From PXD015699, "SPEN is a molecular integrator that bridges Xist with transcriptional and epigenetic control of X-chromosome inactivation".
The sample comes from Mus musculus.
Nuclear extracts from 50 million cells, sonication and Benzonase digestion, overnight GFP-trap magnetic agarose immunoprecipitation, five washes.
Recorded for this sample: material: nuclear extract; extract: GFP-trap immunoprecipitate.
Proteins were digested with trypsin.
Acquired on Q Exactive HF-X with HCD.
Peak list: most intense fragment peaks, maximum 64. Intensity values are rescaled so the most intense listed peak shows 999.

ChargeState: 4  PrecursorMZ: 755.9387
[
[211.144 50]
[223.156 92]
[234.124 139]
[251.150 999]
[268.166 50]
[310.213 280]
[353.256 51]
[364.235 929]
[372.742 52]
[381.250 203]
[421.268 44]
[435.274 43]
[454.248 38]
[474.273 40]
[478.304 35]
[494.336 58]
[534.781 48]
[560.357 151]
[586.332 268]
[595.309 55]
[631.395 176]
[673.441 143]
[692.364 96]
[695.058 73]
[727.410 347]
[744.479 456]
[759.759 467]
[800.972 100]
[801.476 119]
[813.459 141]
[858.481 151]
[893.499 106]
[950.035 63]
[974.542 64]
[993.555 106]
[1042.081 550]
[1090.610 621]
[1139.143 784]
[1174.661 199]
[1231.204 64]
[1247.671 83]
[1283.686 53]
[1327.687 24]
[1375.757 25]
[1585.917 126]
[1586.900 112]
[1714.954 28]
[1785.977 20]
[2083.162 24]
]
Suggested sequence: LHIPVIAPPPSLAEPLKELFKQQEAVR, 0.99
Modifications: none
Calculated mass: 3019.7223 Da
Bond coverage: 16 of 26
From protein: Ankyrin repeat domain-containing protein 11 (Ankrd11, E9Q4F7)
Protein positions: 2466-2492
Organism: Mus musculus
Measured neutral mass: 3019.726 Da
Assigned peaks: 251.150 b2, 364.235 b3, 1139.143 y20²⁺, 1090.610 y19²⁺, 1042.081 y18²⁺, 759.759 y20³⁺, 744.479 b7, 727.410 y19³⁺, 310.213 internal IPV, 381.250 internal PVIA, 1174.661 y21²⁺, 560.357 b5, 858.481 y7, 673.441 b6, 1585.917 y13, 893.499 y15²⁺, 993.555 y17²⁺, 223.156 a2, 1247.671 y10, 695.058 y18³⁺, 1231.204 y22²⁺, 950.035 y16²⁺, 595.309 internal PPSLAE, 372.742 b7²⁺, 211.144 internal IP, 421.268 b8²⁺, 474.273 y4, 478.304 internal PVIAP, 1714.954 y14, 1375.757 y11, 2083.162 y18, 1785.977 y15